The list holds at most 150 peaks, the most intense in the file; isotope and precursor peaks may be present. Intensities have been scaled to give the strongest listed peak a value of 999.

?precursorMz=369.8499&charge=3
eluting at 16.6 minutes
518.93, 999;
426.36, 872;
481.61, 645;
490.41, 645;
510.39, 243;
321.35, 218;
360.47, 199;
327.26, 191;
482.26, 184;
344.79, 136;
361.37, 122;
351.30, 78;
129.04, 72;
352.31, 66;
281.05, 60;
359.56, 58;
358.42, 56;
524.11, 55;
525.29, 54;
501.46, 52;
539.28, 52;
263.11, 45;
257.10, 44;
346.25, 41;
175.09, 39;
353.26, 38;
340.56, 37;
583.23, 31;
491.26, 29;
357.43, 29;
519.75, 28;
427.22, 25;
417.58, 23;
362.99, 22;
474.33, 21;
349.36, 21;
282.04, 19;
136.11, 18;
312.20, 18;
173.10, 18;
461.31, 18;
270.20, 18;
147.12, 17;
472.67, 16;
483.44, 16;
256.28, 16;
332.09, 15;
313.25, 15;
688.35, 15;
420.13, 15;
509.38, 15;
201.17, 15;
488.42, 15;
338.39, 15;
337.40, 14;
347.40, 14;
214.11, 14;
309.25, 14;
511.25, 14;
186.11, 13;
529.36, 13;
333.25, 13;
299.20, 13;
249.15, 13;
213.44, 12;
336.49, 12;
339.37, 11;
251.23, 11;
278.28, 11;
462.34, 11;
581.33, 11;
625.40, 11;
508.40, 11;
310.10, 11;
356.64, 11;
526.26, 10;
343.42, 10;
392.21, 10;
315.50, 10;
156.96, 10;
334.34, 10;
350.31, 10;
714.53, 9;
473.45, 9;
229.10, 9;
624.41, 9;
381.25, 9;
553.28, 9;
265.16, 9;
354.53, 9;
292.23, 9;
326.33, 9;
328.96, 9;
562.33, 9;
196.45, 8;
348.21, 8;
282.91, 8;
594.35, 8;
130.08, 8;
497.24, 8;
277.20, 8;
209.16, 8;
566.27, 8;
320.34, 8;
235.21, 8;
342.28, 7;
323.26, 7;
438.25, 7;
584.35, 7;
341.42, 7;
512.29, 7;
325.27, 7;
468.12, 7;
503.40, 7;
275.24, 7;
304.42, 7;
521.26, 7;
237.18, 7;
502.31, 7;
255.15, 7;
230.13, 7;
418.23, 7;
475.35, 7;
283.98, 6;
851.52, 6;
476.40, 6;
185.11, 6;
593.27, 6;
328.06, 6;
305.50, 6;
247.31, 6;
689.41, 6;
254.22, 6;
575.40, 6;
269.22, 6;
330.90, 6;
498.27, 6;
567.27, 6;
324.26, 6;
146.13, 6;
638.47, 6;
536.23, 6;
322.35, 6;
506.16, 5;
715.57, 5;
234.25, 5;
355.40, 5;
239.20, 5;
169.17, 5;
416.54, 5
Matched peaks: y1 (175.09) | y4^2 (263.11) | y5^2 (344.79) | y6^2 (426.36) | y7^2 (490.41) | y7^3 (327.26) | y8^2 (518.93) | b2 (129.04) | b3 (257.10) | b5 (583.23) | y8-NH3^2 (510.39) | b5 M+1 (584.35)
First choice: AGQYYVNHR (confident, 99%)
Mods: none
Elemental formula: C49H70N16O14
Monoisotopic mass: 1106.5257 Da
Share of listed intensity explained: 50%
Cleavages seen: 6 of 8
Precursor neutral mass: 1106.528 Da
Order taken from the database: V6-H8

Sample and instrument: Digested with trypsin. Instrument used: LTQ Orbitrap Velos. Fragmentation used: CID. MS2 resolution: low (0.5 m/z tolerance).